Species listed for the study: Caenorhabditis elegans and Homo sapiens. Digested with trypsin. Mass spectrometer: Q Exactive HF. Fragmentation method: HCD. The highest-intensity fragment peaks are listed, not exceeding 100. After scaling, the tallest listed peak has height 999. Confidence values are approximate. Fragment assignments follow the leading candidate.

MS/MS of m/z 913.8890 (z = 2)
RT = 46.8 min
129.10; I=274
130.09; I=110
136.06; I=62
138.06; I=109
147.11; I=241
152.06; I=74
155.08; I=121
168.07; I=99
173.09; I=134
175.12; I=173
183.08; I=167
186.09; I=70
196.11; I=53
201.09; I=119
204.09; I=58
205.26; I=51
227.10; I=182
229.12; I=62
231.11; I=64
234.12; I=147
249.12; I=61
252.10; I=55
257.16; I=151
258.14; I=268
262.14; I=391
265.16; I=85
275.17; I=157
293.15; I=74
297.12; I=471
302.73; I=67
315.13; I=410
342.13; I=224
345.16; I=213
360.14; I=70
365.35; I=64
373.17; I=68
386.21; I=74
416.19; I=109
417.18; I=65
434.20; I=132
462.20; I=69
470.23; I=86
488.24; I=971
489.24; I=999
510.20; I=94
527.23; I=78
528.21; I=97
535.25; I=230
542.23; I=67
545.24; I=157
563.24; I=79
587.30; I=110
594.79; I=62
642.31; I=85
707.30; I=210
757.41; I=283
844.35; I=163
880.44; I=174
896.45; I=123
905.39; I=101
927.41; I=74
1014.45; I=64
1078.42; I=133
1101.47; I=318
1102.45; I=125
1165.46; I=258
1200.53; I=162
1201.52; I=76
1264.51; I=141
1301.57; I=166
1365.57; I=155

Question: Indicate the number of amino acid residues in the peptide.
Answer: It contains 16 residues.

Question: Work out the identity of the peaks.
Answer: [(147.11, "y1"), (275.17, "y2"), (535.25, "y4"), (707.30, "y6"), (844.35, "y7"), (1078.42, "y9"), (1165.46, "y10"), (1264.51, "y11"), (1365.57, "y12"), (201.09, "b2"), (315.13, "b3"), (462.20, "b4"), (563.24, "b5"), (129.10, "y1-18"), (130.09, "y1-17"), (257.16, "y2-18"), (258.14, "y2-17"), (386.21, "y3-18"), (1200.53, "y11-64"), (183.08, "b2-18"), (297.12, "b3-18"), (545.24, "b5-18"), (1102.45, "b10-18"), (173.09, "a2"), (434.20, "a4"), (905.39, "prec-17^2")]

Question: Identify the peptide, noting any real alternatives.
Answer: EANFTVSSM[+15.9949]HGDMEQK (0.99)

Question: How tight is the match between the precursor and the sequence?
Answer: Theoretical m/z 913.8878; mass error +1.3 ppm.

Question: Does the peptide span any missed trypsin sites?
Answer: No missed cleavages.

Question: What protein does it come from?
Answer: RNA helicase (eif-4a3, Q9BL61, Caenorhabditis elegans), residues 287 to 302; number of other genes with the same peptide: 1.

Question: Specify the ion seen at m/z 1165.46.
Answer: The signal at m/z 1165.46 corresponds to y10, namely the last 10 residues (SSMHGDMEQK), charge 1+.